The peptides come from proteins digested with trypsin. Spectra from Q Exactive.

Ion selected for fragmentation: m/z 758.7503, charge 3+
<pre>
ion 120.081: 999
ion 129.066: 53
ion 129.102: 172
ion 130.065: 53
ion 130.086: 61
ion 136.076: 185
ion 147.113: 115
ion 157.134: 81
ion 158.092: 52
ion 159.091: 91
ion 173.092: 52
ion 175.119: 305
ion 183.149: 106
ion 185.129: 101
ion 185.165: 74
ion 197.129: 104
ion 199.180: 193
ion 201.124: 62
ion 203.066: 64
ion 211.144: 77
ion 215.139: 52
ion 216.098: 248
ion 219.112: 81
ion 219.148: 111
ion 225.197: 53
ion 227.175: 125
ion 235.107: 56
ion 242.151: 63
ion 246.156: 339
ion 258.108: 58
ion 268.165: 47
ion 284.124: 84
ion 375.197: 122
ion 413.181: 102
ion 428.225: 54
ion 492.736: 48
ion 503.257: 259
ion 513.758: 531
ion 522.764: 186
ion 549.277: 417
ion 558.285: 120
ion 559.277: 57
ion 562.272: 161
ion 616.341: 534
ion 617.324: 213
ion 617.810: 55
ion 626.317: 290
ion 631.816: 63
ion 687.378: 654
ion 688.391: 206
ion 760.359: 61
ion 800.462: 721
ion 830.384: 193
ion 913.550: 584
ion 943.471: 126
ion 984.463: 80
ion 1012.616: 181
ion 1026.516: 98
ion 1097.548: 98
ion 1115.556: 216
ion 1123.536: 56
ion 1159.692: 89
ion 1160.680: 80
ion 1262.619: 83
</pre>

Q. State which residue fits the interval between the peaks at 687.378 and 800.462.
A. They sit 113.084 apart, and that matches leucine or isoleucine (L/I) (residue mass 113.084).

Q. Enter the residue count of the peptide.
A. Residue count: 21.

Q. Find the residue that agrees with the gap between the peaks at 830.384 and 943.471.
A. Observed difference: 113.087. Matching residue: leucine or isoleucine (L/I). Residue mass: 113.084.

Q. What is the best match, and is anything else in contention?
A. N[+0.9840]SVEKEAALTAFVLIALQEAR
Match confidence: 0.98

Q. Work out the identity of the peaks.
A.
Imm-F: 120.081
int AL-CO: 157.134
y1-NH3: 158.092
int TA: 173.092
y1: 175.119
int AL: 185.129
int LT-H2O: 197.129
int LI-CO: 199.180
b2: 203.066
int LT: 215.139
int AF: 219.112
int LI: 227.175
int LQ: 242.151
y2: 246.156
int QE: 258.108
b3-H2O: 284.124
y3: 375.197
y4: 503.257
b10-H2O 2+: 513.758
b10 2+: 522.764
b11-H2O 2+: 549.277
b11 2+: 558.285
b5: 559.277
y5: 616.341
b12 2+: 631.816
y6: 687.378
y7: 800.462
b8: 830.384
y8: 913.550
b9: 943.471
y9: 1012.616
b10-H2O: 1026.516
b11-H2O: 1097.548
b11: 1115.556
y10: 1159.692
b12: 1262.619

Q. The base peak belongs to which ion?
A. mz=120.081; ion=Imm-F; description=the immonium ion of phenylalanine